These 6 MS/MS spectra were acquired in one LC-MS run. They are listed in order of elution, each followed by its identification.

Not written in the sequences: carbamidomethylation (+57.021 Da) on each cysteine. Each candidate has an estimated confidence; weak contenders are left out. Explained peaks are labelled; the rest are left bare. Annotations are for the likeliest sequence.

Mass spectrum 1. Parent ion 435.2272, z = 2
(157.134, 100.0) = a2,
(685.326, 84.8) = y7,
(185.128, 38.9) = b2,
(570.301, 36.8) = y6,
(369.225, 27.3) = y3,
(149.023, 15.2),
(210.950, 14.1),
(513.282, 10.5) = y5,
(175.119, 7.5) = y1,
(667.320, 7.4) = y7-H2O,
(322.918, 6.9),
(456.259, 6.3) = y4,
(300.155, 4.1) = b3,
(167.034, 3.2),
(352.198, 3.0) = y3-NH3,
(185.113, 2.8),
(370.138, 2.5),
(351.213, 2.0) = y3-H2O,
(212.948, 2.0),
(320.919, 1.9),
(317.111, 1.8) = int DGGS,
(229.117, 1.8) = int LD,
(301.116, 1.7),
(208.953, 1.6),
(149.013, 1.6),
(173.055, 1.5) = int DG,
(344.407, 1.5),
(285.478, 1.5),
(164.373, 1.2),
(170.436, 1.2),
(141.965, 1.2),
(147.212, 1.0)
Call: ALDGGSPPR
Chance of being right: 99%
Lower-ranked matches: nothing close

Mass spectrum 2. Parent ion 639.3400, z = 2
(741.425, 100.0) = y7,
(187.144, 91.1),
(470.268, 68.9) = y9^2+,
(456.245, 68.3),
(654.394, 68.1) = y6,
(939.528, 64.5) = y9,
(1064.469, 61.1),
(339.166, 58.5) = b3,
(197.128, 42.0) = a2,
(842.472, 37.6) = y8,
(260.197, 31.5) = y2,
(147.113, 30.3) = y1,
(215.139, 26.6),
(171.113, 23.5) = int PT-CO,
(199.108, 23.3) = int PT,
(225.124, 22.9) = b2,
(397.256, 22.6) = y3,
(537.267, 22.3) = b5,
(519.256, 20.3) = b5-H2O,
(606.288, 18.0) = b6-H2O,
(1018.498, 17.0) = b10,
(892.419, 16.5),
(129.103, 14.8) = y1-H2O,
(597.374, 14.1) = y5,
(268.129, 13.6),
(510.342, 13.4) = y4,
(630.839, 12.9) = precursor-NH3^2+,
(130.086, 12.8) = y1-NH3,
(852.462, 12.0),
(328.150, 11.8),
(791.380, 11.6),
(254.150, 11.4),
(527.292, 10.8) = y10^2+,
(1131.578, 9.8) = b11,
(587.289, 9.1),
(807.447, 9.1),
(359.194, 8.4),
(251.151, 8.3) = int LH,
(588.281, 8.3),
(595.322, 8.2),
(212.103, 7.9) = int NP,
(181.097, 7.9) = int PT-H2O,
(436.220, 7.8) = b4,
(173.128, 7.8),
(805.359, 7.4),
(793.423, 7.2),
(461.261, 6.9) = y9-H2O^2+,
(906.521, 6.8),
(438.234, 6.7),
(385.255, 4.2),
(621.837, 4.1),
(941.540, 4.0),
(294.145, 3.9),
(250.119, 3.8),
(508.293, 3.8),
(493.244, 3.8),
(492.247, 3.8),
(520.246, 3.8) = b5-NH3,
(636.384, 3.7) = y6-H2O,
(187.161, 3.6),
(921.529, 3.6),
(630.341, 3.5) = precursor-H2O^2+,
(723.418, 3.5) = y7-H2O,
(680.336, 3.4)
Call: (-17.03)-QINPTSGSLHLK
Chance of being right: 90%
Lower-ranked matches: nothing close

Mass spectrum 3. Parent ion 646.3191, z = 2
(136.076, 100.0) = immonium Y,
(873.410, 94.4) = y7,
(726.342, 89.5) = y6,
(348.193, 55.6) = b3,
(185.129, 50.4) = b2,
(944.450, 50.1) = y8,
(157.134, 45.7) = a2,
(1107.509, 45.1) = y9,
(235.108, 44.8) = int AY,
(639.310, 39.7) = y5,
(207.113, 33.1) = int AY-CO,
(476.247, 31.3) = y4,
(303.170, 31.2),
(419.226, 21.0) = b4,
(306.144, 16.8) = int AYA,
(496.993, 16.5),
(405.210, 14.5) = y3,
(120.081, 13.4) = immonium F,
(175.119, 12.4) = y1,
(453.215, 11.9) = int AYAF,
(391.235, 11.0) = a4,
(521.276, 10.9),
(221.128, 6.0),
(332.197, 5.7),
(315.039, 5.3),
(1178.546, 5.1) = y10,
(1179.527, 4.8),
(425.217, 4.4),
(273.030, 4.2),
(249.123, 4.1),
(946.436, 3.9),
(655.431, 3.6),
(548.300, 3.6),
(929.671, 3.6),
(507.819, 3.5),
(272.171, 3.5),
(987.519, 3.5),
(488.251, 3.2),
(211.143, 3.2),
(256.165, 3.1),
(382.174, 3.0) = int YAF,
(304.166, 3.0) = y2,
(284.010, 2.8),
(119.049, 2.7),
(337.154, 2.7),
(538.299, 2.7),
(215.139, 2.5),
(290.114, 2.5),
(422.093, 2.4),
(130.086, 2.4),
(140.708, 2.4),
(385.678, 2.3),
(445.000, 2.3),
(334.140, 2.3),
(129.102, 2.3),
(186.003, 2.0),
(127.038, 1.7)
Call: IAYAFSYATER
Chance of being right: 99%
Lower-ranked matches: nothing close

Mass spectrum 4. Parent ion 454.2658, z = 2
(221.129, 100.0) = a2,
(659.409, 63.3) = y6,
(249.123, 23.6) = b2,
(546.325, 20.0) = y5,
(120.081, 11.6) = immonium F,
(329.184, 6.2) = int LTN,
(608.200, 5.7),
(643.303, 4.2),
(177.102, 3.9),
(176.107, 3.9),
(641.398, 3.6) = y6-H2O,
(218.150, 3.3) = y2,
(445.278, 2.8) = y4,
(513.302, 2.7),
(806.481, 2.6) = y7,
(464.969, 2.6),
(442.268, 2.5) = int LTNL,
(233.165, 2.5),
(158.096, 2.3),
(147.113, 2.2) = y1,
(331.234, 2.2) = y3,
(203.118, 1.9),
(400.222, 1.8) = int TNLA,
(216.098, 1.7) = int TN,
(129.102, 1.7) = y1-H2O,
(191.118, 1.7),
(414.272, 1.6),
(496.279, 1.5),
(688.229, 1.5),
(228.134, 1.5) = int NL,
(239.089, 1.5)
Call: TFLTNLAK
Chance of being right: 99%
Lower-ranked matches: nothing close

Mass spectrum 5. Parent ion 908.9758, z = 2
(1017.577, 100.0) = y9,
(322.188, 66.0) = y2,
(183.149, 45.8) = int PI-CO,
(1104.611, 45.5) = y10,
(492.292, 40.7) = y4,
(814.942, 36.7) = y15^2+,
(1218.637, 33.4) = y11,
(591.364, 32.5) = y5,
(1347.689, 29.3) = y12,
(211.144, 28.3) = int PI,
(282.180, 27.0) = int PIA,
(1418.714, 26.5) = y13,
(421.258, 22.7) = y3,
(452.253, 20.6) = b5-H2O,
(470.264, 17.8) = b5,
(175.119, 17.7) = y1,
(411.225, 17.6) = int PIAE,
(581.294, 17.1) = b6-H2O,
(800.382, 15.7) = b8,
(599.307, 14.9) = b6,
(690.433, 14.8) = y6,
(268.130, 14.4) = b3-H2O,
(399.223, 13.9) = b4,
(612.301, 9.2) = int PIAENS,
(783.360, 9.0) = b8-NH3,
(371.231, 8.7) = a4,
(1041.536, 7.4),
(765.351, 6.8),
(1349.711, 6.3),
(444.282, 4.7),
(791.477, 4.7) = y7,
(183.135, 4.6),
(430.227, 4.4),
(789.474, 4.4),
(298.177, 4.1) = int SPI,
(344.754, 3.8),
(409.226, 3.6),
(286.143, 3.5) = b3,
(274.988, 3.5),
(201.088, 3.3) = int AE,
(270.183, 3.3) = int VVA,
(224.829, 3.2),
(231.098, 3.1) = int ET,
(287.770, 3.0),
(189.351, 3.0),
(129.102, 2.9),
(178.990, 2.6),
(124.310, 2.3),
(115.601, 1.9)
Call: TSPIAENSPETVVAVFR
Chance of being right: 99%
Lower-ranked matches: nothing close

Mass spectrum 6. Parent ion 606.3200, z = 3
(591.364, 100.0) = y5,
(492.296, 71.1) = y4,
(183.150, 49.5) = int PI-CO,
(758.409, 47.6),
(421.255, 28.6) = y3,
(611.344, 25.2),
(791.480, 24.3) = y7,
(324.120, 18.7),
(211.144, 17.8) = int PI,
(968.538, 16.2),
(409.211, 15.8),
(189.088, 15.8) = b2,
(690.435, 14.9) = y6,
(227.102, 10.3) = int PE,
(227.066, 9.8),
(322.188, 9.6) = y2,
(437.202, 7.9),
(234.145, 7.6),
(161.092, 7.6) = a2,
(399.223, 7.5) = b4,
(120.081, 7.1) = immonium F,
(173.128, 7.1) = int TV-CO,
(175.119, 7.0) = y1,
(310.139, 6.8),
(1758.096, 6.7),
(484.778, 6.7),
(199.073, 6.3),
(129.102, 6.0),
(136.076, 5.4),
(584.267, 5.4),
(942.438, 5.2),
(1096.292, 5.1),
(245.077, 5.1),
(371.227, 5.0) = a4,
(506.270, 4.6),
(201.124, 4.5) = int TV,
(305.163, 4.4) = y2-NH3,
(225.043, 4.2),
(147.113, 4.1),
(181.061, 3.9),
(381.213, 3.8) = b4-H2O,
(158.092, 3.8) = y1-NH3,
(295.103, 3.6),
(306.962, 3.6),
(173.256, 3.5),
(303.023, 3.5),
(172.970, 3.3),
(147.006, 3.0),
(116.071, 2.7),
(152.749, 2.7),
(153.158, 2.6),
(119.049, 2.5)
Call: TSPIAENSPETVVAVFR
Chance of being right: 99%
Lower-ranked matches: nothing close

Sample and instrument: Sample source (organism): Homo sapiens. Acquired with HCD fragmentation.